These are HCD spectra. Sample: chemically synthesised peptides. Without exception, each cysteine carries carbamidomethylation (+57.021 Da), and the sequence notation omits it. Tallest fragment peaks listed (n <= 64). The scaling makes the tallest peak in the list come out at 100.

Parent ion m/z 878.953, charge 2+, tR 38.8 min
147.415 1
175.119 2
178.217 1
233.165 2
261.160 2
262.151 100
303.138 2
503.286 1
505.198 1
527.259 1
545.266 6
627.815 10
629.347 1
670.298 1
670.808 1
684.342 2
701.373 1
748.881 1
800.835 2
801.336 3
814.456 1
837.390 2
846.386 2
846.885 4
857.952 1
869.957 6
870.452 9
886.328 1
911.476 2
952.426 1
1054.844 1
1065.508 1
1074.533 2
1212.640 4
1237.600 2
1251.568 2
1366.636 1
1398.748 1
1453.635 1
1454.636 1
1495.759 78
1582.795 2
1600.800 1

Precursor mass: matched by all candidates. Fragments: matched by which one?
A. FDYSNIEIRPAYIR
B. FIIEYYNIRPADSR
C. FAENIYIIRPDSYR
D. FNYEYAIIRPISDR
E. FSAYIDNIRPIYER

Candidate B, FIIEYYNIRPADSR.

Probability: 0.99
Peak labels:
| m/z | ion |
|---|---|
| 262.15 | y2 |
| 1495.76 | b12 |
| 627.82 | y10++ |
| 870.45 | precursor-H2O++ M+1 |
| 869.96 | precursor-H2O++ |
| 545.27 | y5 |
| 1212.64 | b9 |
| 261.16 | b2 |
| 233.17 | a2 |
| 175.12 | y1 |
| 1074.53 | y9-NH3 |
| 1237.60 | y10-NH3 |
| 684.34 | y6-NH3 |
| 911.48 | y8-NH3 |
| 1582.80 | b13 |
| 527.26 | y5-H2O |
| 1366.64 | y11-NH3 |
| 503.29 | b4 |
| 748.88 | y12++ |
| 814.46 | y7 |
| 701.37 | y6 |